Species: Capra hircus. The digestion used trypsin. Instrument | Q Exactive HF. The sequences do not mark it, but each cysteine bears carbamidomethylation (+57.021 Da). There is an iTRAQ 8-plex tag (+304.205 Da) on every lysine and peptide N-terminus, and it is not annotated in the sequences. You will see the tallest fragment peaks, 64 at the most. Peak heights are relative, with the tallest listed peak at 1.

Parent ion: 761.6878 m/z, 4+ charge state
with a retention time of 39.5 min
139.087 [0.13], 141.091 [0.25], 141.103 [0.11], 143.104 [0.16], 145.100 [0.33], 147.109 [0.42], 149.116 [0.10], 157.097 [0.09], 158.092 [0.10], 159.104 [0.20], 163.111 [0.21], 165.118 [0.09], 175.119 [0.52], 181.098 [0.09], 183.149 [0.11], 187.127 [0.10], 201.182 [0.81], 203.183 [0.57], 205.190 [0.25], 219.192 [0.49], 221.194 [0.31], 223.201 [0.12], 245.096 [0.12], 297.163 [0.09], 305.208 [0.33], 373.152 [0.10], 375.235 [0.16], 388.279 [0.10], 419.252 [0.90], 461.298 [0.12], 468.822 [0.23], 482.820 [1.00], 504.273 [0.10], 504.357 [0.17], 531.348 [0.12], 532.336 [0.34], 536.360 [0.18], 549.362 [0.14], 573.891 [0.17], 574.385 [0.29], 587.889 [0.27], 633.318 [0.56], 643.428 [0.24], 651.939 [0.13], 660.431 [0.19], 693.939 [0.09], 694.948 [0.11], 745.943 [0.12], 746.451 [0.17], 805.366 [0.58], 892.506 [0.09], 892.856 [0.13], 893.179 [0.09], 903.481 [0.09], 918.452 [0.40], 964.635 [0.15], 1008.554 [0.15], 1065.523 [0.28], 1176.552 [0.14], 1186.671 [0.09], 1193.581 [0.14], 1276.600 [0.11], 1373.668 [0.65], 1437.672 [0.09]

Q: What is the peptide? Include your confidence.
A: {"NLKPIKPM(+15.99)QFLGDEETVR": "99%"}

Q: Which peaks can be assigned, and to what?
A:
482.82 b3++
419.25 b1+
1373.67 y12-CH4SO+
805.37 y7+
633.32 y5+
175.12 y1+
918.45 y8+
532.34 b2+
1065.52 y9+
587.89 b5++
536.36 b6+++
375.24 y3+
964.64 b3+
1193.58 y10+
1176.55 y10-NH3+
531.35 b4++
373.15 int(PM(+15.99)Q)
158.09 y1-NH3+
504.27 y4+
1437.67 y12+

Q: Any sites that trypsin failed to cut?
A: Count: 0.

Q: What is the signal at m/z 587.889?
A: Ion: b5++. m/z: 587.889. Corresponds to the first 5 residues (NLKPI), charge 2+.

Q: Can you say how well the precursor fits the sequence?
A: m/z (calc) = 761.6899; error = -2.7 ppm.

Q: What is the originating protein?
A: Phosphoglycerate mutase (PGAM1, A0A452FR97), residues 223 to 240.